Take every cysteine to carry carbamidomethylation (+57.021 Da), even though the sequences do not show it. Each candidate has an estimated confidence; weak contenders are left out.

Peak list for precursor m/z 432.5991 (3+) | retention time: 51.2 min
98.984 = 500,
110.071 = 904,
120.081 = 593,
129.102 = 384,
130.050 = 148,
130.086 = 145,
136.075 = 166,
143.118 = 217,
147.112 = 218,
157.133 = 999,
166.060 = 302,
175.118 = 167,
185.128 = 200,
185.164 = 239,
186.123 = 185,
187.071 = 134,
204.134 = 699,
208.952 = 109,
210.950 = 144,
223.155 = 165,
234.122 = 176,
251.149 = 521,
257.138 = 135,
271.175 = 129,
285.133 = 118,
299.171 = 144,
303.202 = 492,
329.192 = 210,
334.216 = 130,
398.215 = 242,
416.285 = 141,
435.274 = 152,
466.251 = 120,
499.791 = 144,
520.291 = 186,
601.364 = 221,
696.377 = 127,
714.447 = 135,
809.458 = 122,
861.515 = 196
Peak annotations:
* 147.112 = y1
* 204.134 = y2
* 303.202 = y3
* 416.285 = y4
* 601.364 = y7
* 714.447 = y8
* 861.515 = y9
* 499.791 = y10^2+
* 185.128 = b2
* 435.274 = b4
* 809.458 = b8
* 129.102 = y1-H2O
* 130.086 = y1-NH3
* 186.123 = y2-H2O
* 157.133 = a2
* 223.155 = internal IH-CO
* 251.149 = internal IH
* 257.138 = internal HF-CO
* 285.133 = internal HF
* 299.171 = internal LGGA
* 398.215 = internal IHF
* 110.071 = imm(H)
* 120.081 = imm(F)
Candidates: {"ALIHFLGGAIVGK": 0.99}
Mods: none
Intensity explained: 69%
Bonds covered: 10 of 12
Taxon: Phaeodactylum tricornutum
Observed mass: 1294.775 Da
Order not fixed by the main ion series: A1-L2

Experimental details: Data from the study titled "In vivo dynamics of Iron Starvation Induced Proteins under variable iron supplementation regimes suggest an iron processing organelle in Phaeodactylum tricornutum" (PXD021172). The sample comes from Phaeodactylum tricornutum. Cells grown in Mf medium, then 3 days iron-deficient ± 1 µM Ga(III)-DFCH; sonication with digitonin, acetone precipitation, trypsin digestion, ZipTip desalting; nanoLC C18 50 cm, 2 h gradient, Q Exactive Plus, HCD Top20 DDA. Experimental condition: material: cells. The sample was digested using trypsin. For these measurements the instrument was Q Exactive Plus.